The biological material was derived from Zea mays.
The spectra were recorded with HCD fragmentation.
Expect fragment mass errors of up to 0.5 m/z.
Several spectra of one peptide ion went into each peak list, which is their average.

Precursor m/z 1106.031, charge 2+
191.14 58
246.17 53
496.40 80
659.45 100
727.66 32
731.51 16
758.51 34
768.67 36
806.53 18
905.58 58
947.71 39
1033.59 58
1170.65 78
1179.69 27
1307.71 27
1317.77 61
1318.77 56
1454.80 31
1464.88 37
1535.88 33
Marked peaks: 246.17 = y2, 496.40 = y4, 659.45 = y5, 758.51 = y6, 905.58 = y7, 1033.59 = y8, 1170.65 = y9, 1317.77 = y10, 1464.88 = y11, 1535.88 = y12, 768.67 = y12 2+, 947.71 = y15 2+, 727.66 = b12 2+, 191.14 = a2, 1318.77 = y10 13C
Peptide call: FAVDQDAFFHQFVYSYVK
Confidence in the match: 99%
Could also be: none
Chemical formula: C108H143N23O28
Backbone bonds with an ion: 11 of 17
Stretches of unproven order: F1-V3, D4-D6, S15-Y16, V17-K18